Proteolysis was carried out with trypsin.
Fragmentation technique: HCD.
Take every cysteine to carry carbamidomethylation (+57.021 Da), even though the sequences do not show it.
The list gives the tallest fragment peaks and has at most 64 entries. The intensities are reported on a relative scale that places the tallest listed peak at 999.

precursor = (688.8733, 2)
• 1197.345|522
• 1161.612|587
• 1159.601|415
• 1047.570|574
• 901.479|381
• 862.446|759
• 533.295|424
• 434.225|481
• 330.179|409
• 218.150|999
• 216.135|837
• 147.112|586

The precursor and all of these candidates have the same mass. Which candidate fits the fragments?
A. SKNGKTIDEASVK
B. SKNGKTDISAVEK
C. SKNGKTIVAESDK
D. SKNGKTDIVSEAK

Candidate D, SKNGKTDIVSEAK. The number of matched b and y ions is 7 for A, 7 for B, 6 for C and 10 for D.

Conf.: secure, 99%
Assigned peaks:
  147.112 y1
  218.150 y2
  434.225 y4
  533.295 y5
  862.446 y8
  1047.570 y10
  1161.612 y11
  216.135 b2
  330.179 b3
  1159.601 b11